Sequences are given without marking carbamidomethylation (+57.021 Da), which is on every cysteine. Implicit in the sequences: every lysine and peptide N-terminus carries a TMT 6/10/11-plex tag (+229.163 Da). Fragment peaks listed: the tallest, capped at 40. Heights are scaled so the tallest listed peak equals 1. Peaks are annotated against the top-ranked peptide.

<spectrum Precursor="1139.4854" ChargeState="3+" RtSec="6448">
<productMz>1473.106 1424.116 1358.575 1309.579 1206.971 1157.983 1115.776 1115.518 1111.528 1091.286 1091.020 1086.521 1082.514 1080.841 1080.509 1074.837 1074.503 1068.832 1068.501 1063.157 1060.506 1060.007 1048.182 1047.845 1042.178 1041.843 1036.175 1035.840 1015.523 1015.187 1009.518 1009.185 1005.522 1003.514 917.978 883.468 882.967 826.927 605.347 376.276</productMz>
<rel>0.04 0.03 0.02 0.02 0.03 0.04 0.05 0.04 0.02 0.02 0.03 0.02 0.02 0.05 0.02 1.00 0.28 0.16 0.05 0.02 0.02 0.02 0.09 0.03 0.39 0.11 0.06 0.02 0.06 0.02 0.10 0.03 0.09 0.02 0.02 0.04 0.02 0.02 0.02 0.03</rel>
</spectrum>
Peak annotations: y1+ at 376.276, y3+ at 605.347, b7+ at 1005.522, b14++ at 882.967
Peptide matches:
  VANNYVDGYNVGRIS(ph)S(ph)HES(ph)S(ph)INDK: outside chance
  VANNYVDGY(ph)NVGRIS(ph)S(ph)HES(ph)SINDK: outside chance
  VANNYVDGY(ph)NVGRIS(ph)S(ph)HESS(ph)INDK: outside chance
Positional isomers that this scan does not fully resolve.
Precursor neutral mass: 3415.434 Da

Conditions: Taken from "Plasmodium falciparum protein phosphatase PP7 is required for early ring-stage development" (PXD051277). Sample from Plasmodium falciparum 3D7. Sample conditions: strain: 3D7 DiCre PP7-HA:loxP; material: schizonts (saponin-lysed parasite pellet); medium: RPMI 1640 with Albumax II in human erythrocytes; extract: SMOAC phosphopeptide enrichment, basic reversed-phase fractionation; tmt channels: vehicle (DMSO) vs rapamycin-induced PP7 disruption, 5 each; fraction: fraction 4. The protein sample was treated with trypsin for digestion. Spectra from Orbitrap Eclipse, fragmentation method CID.